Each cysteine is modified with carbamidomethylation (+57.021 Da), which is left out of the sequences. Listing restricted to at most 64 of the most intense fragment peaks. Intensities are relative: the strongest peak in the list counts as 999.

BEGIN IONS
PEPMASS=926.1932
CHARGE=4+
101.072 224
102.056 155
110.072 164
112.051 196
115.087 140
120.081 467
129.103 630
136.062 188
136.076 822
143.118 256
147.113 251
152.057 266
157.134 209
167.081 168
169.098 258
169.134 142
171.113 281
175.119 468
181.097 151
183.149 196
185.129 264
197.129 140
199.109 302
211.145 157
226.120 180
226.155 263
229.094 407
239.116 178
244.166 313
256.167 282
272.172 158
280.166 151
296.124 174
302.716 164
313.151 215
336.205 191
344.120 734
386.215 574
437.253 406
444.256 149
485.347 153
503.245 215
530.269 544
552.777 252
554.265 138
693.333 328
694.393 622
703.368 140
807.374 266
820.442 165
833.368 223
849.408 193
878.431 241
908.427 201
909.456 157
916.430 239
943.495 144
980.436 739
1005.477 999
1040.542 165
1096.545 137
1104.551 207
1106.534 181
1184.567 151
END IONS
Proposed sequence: KPQT(ph)PQGGAGLPGRPVQQAAGGGYGGGATPTNYGSPGGR, 90%
Calculated mass: 3700.7496 Da
Precursor error: -1.6 ppm
Matched intensity: 36%
Bonds covered: 9 of 38
Observed mass: 3700.744 Da
Stretches of unproven order: K1-P2, Q3-A28, G34-S35, P36-G38
Explained peaks: imm. Q 101.07 | imm. Y 136.08 | b3-17^2 169.10 | y1 175.12 | b2 226.16 | internal PTN 313.15 | b3-18 336.21 | y4 386.22 | b4-98 437.25 | y10^2 503.25 | y6 530.27 | y7 693.33 | y8 807.37 | y19-17^2 833.37 | y9 908.43 | y10 1005.48 | y11 1106.53

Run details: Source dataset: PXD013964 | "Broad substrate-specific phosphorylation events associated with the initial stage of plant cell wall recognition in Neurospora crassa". The sample originates from Neurospora crassa. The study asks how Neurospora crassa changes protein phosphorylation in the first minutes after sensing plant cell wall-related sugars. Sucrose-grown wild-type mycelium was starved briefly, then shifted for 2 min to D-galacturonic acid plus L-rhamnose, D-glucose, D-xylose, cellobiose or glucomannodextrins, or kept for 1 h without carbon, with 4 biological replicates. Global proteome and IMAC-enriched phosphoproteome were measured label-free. Recorded for this sample: strain: FGSC 2489; genotype: wild type; medium: Vogel's salts, pre-grown on 2% sucrose; treatment: D-galacturonic acid + L-rhamnose; dose: 1 mM each; time: 2 minute; extract: IMAC phosphopeptide enrichment. Proteolysis: trypsin. For these measurements the instrument was Q Exactive.